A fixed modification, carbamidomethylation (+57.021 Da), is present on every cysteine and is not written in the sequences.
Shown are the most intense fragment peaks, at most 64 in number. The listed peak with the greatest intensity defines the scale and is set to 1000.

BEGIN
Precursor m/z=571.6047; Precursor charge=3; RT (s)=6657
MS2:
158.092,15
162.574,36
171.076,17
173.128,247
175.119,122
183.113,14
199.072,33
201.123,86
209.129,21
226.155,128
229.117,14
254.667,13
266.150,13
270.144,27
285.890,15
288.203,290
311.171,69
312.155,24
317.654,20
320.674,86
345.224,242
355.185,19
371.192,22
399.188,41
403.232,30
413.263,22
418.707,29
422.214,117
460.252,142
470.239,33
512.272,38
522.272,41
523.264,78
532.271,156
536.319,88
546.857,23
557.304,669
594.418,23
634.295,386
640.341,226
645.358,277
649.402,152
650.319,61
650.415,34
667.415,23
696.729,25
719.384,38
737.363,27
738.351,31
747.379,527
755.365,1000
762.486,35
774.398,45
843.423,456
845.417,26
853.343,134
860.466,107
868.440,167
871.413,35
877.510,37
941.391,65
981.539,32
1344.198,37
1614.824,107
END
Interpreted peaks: y1 +R = 175.12, y2 +L = 288.20, y3 +G = 345.22, y4 +D = 460.25, y5 +P = 557.30, y7 +DT[+79.9663] = 853.34, b2 +KP = 226.16, b5 +S[+79.9663]LQ = 634.30, b5(2+) = 317.65, b6 +L = 747.38, b7 +L = 860.47, y1-NH3 = 158.09, y6-H3PO4 = 640.34, y6-H3PO4(2+) = 320.67, y7-H3PO4 = 755.37, y9-H3PO4 = 981.54, b2-NH3 = 209.13, b5-H3PO4 = 536.32, b6-H3PO4 = 649.40, b7-H3PO4 = 762.49, b8-H3PO4 = 877.51, a6 = 719.38, int. LD-CO = 201.12, int. LD = 229.12
Putative IDs:
- KPS[+79.9663]LQLLDT[+79.9663]PDGLR: 0.99
Modifications: phosphorylation on S3 and phosphorylation on T9; Formula: C68H119N19O28P2; Precursor error: -1.4 ppm; Matched intensity: 64%; Protein: Synaptotagmin-12-like (LOC113043202, A0A6P6JEJ3); Location: 95-108; Neutral mass: 1711.792 Da

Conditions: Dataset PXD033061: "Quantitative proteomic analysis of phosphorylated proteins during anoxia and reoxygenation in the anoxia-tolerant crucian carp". The sample comes from Carassius carassius. The protein sample was treated with trypsin for digestion. Acquisition instrument: Q Exactive.